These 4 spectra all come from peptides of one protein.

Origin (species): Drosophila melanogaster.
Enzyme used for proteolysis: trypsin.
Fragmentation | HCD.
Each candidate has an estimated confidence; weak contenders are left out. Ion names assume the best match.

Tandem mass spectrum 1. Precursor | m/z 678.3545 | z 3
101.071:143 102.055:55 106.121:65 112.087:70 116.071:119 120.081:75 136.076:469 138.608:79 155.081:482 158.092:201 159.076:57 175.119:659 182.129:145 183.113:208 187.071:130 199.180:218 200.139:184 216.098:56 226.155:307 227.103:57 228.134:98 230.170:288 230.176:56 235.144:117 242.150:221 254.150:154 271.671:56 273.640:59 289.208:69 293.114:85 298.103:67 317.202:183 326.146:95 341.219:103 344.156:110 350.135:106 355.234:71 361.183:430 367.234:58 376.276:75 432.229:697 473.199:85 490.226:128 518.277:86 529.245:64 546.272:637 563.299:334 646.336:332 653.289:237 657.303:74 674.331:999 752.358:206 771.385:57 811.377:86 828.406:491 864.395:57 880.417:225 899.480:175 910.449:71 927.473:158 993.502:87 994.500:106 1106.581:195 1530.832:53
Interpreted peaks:
101.071: imm. Q
102.055: imm. E
112.087: imm. R-NH3
136.076: imm. Y
155.081: internal PG
158.092: y1-NH3
159.076: internal EG-CO
175.119: y1
187.071: internal EG
200.139: internal QV-CO
228.134: internal QV
230.170: tag ion
242.150: internal IQ
254.150: internal PGV
289.208: a1
293.114: internal YE
317.202: b1
341.219: internal IQV
344.156: y3-NH3
350.135: internal YEG
355.234: internal LIQ
361.183: y3
367.234: internal PGVL
432.229: b2
473.199: y4-NH3
490.226: y4
518.277: a3
529.245: b3-NH3
546.272: b3
646.336: a4
653.289: y5
657.303: b4-NH3
674.331: b4
752.358: y6
771.385: b5
811.377: b6-NH3
828.406: b6
880.417: y7
899.480: a7
910.449: b7-NH3
927.473: b7
993.502: y8
994.500: y8+i
1106.581: y9
Match: [TMT6plex]-SDNQPGVLIQVYEGER
Assignment confidence: very strong, 99%

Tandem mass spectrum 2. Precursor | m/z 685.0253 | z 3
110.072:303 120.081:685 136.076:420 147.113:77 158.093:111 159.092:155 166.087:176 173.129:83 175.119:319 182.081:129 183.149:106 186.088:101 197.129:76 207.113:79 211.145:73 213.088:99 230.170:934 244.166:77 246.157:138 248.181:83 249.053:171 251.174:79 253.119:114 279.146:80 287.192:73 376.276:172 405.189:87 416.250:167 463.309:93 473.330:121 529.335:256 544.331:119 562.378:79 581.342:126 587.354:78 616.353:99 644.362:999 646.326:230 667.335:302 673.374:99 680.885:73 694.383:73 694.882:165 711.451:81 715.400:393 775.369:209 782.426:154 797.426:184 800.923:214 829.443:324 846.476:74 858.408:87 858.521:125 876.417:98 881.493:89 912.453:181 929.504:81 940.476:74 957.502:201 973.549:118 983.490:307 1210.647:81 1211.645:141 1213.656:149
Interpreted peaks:
136.076: imm. Y
159.092: imm. W
182.081: y1
230.170: tag ion
416.250: b1
529.335: b2
544.331: internal ADK[TMT6plex]
616.353: internal K[TMT6plex]EE
644.362: b3
673.374: internal ADK[TMT6plex]E
715.400: b4
797.426: y4
829.443: b5
912.453: y5
929.504: a6
940.476: b6-NH3
957.502: b6
983.490: y6
Match: [TMT6plex]-WLDANQLADK[TMT6plex]EEY
Assignment confidence: very strong, 99%

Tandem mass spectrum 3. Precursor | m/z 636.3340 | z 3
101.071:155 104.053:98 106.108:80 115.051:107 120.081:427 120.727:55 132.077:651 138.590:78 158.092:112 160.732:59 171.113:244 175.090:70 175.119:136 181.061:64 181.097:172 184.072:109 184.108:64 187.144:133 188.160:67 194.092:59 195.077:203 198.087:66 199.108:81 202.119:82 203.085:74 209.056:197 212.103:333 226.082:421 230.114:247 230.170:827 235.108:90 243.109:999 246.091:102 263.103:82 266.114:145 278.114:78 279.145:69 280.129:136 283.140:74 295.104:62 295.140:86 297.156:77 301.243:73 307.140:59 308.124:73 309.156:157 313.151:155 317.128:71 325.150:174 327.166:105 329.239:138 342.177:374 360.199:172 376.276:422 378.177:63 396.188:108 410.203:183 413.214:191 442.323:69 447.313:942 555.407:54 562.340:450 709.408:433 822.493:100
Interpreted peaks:
101.071: imm. Q
104.053: imm. M
120.081: imm. F
171.113: internal VA
175.090: internal AM-CO
181.097: internal PT-H2O
184.108: internal NP-CO
199.108: internal PT
202.119: internal TQ-CO
203.085: internal AM
212.103: internal NP
226.082: b2-NH3
230.114: internal TQ
230.170: tag ion
235.108: internal FD-CO
243.109: b2
246.091: internal MN
263.103: internal FD
295.140: internal NPT-H2O
309.156: internal PTQ-H2O
313.151: internal NPT
317.128: internal AMN
325.150: b3-NH3
327.166: internal PTQ
342.177: b3
376.276: y1
396.188: b4-NH3
413.214: b4
447.313: y2
562.340: y3
709.408: y4
822.493: y5
Match: NQVAMNPTQTIFDAK[TMT6plex]
Assignment confidence: very strong, 99%

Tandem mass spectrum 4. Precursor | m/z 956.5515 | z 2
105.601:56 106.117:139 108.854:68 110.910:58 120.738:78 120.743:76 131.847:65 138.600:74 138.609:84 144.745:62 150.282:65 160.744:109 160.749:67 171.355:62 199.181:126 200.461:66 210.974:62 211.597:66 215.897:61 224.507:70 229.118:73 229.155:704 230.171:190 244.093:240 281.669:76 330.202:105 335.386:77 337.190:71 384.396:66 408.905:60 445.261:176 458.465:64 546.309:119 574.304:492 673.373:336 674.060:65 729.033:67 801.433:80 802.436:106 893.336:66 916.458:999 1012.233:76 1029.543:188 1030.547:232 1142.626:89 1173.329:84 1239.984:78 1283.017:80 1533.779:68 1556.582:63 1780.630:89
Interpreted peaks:
229.118: internal EV
229.155: y2
230.171: tag ion
244.093: internal QD
330.202: y3
445.261: b2
546.309: a3
574.304: b3
673.373: b4
801.433: b5
916.458: b6
1029.543: b7
1030.547: b7+i
1142.626: b8
Match: [TMT6plex]-SQEVQDLLLLDVTPL
Assignment confidence: strong, 90%

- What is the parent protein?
  Heat shock 70 kDa protein cognate 4 (Hsc70-4, P11147).

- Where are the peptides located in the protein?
  NQVAMNPTQTIFDAK (57-71), SQEVQDLLLLDVTPL (385-399), SDNQPGVLIQVYEGER (432-447), WLDANQLADKEEY (580-592).

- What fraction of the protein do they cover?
  59 of 651 residues; coverage 9%.